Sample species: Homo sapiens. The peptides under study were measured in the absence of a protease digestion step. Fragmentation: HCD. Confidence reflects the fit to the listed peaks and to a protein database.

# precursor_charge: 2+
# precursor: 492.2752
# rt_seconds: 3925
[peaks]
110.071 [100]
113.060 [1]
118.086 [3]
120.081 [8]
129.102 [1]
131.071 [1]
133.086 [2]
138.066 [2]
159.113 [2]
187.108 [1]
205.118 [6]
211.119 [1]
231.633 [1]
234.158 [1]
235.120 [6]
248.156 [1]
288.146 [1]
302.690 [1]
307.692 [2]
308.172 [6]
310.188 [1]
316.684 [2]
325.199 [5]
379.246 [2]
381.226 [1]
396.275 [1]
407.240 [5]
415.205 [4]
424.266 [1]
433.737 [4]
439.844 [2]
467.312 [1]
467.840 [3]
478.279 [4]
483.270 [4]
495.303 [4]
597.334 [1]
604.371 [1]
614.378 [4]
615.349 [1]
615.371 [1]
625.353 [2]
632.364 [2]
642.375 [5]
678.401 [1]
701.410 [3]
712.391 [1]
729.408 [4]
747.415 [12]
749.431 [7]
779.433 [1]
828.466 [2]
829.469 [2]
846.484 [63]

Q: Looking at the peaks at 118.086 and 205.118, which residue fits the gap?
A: The separation is 87.032, consistent with serine (S) at residue mass 87.032.

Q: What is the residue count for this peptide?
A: 9 residues.

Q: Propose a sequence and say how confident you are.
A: HPARVAFSV
P(correct): 0.99

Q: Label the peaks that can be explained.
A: y1 at 118.086, y2 at 205.118, y6 at 678.401, y7 at 749.431, y8 at 846.484, b2 at 235.120, b4^2 at 231.633, b6 at 632.364, b6^2 at 316.684, b7 at 779.433, b8^2 at 433.737, y2-18 at 187.108, y8-18 at 828.466, b3-18 at 288.146, b6-17^2 at 308.172, a6 at 604.371, parent-18^2 at 483.270, internal PAR at 325.199, internal PARV at 424.266, internal PARVA at 495.303, internal PARVAF at 642.375, imm(H) at 110.071, imm(F) at 120.081

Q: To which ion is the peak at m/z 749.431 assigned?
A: The ion observed at m/z 749.431 is y7. It represents the last 7 residues (ARVAFSV), charge 1+.